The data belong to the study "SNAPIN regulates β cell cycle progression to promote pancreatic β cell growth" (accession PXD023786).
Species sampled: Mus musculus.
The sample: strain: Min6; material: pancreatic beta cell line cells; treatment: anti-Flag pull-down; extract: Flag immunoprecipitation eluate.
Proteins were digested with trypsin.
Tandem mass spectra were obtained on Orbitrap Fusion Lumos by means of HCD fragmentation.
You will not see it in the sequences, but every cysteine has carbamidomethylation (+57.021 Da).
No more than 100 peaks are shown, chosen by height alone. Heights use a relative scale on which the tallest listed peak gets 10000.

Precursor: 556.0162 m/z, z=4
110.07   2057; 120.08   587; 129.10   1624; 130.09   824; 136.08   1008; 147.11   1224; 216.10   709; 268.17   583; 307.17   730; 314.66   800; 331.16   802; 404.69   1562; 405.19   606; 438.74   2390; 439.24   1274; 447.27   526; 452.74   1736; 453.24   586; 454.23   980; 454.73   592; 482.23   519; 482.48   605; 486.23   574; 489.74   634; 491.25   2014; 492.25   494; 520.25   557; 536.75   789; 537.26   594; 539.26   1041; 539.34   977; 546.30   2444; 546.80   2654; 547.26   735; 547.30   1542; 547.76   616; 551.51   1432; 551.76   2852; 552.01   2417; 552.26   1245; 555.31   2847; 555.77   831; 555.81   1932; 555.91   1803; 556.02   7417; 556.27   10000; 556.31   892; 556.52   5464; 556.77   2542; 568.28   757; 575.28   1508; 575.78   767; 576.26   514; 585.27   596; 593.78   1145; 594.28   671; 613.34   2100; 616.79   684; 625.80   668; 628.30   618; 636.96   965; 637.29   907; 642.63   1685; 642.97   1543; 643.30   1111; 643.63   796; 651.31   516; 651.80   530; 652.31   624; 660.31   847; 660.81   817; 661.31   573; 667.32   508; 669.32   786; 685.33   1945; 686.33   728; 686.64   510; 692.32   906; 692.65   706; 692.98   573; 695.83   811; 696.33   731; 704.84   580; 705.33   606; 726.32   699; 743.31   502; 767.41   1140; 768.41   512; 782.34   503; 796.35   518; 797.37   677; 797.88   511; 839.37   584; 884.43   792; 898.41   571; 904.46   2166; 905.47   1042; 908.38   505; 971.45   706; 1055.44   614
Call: [Gln->pyro-Glu]-QAISIRDHMNTSAQGHSQEK [secure, 99%]
Mods: cyclisation to pyroglutamate on the N-terminus | Molecular formula: C90H145N31O33S | Calculated mass: 2220.0342 Da | Matched intensity: 66% | Backbone bonds with an ion: 12 of 19 | Species: Mus musculus | Precursor neutral mass: 2220.036 Da | Residues the ladder does not order: Q1-I3, S4-D7, S17-E19
Peaks accounted for: 110.07 -> imm. H, 129.10 -> y1-H2O, 130.09 -> y1-NH3, 147.11 -> y1, 216.10 -> int NT, 268.17 -> a3, 314.66 -> y5²⁺, 452.74 -> b8²⁺, 453.24 -> b8²⁺ iso1, 482.23 -> y17⁴⁺, 482.48 -> y17⁴⁺ iso1, 486.23 -> y9²⁺, 491.25 -> y4, 492.25 -> y4 iso1, 536.75 -> y10²⁺, 537.26 -> y10²⁺ iso1, 551.51 -> precursor-H2O⁴⁺, 551.76 -> precursor-NH3⁴⁺, 552.01 -> precursor-NH3⁴⁺ iso1, 552.26 -> precursor-NH3⁴⁺ iso2, 556.02 -> precursor⁴⁺, 556.27 -> precursor⁴⁺ iso1, 556.52 -> precursor⁴⁺ iso2, 556.77 -> precursor⁴⁺ iso3, 575.28 -> b10²⁺, 575.78 -> b10²⁺ iso1, 585.27 -> y11-NH3²⁺, 593.78 -> y11²⁺, 594.28 -> y11²⁺ iso1, 616.79 -> b11-H2O²⁺, 625.80 -> b11²⁺, 628.30 -> y5, 642.63 -> y17³⁺, 642.97 -> y17³⁺ iso1, 643.30 -> y17³⁺ iso2, 643.63 -> y17³⁺ iso3, 660.31 -> b12-H2O²⁺, 660.81 -> b12-H2O²⁺ iso1, 661.31 -> b12-H2O²⁺ iso2, 667.32 -> y6-H2O, 669.32 -> b12²⁺, 685.33 -> y6, 686.33 -> y6 iso1, 692.32 -> b19³⁺, 692.65 -> b19³⁺ iso1, 692.98 -> b19³⁺ iso2, 695.83 -> b13-H2O²⁺, 696.33 -> b13-H2O²⁺ iso1, 704.84 -> b13²⁺, 705.33 -> b13²⁺ iso1, 767.41 -> b7, 768.41 -> b7 iso1, 796.35 -> y7-NH3, 797.37 -> b15²⁺, 797.88 -> b15²⁺ iso1, 884.43 -> y8, 904.46 -> b8, 905.47 -> b8 iso1, 971.45 -> y9